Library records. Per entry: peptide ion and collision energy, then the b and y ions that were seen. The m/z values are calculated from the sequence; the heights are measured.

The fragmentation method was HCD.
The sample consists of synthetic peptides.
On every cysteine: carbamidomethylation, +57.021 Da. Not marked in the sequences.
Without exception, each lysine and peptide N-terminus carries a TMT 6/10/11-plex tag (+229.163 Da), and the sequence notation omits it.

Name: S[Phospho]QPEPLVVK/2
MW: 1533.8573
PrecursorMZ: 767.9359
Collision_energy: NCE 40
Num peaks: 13
376.276 100 y1
392.778 4 y5++
397.169 29 b1
475.344 68 y2
525.227 3 b2
574.413 33 y3
687.497 5 y4
751.323 5 b4
784.549 56 y5
913.592 3 y6
961.459 2 b6
1010.645 23 y7
1138.703 1 y8

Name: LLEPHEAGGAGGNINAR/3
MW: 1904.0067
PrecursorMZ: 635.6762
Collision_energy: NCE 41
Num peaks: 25
175.119 13 y1
246.156 3 y2
343.254 32 b1
360.199 4 y3
410.250 20 b5++
456.338 38 b2
473.283 3 y4
474.771 10 b6++
510.290 2 b7++
538.801 2 b8++
585.381 100 b3
612.297 1 y13++
644.347 3 y6
682.434 33 b4
701.369 10 y7
716.873 1 b13++
772.406 4 y8
773.415 1 b14++
819.493 2 b5
829.427 7 y9
830.436 2 b15++
886.449 20 y10
957.486 25 y11
1086.529 12 y12
1223.588 1 y13

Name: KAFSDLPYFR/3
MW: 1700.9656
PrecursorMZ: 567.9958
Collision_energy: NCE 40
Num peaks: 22
175.119 25 y1
291.655 1 y4++
294.218 7 b1++
322.187 4 y2
329.736 7 b2++
403.270 5 b3++
446.786 4 b4++
485.251 3 y3
504.300 100 b5++
560.842 31 b6++
582.303 15 y4
587.428 1 b1
609.368 8 b7++
690.900 3 b8++
695.388 45 y5
764.434 2 b9++
810.414 3 y6
897.446 4 y7
1007.593 8 b5
1044.515 4 y8
1115.552 8 y9
1120.677 3 b6

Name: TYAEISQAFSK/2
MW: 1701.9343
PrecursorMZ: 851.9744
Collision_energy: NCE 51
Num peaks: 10
331.218 100 b1
376.276 19 y1
463.308 16 y2
494.281 83 b2
565.318 64 b3
610.376 5 y3
681.413 3 y4
694.361 69 b4
807.445 8 b5
894.477 3 b6

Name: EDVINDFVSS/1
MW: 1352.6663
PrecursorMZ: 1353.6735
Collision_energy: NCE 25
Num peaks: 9
359.213 9 b1
474.240 33 b2
573.308 36 b3
686.392 53 b4
800.435 23 b5
915.462 100 b6
1062.531 58 b7
1161.599 87 b8
1248.631 30 b9

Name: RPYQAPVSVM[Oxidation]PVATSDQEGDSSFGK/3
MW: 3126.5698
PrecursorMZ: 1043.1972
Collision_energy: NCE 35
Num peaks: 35
376.276 37 y1
386.271 25 b1
387.727 4 b4++
423.245 12 b5++
433.297 58 y2
471.772 22 b6++
521.306 28 b7++
564.822 79 b8++
580.366 45 y3
614.356 55 b9++
646.387 5 b3
667.398 34 y4
687.874 72 b10++
736.400 7 b11++
754.430 100 y5
774.446 14 b4
785.934 12 b12++
821.453 7 b13++
845.483 22 b5
869.457 17 y6
877.426 2 y15++
926.478 67 y7
942.536 5 b6
1041.604 17 b7
1055.521 34 y8
1128.636 27 b8
1183.579 24 y9
1227.705 29 b9
1298.606 16 y10
1374.740 19 b10
1385.638 24 y11
1486.686 21 y12
1557.723 19 y13
1656.791 3 y14
1753.844 9 y15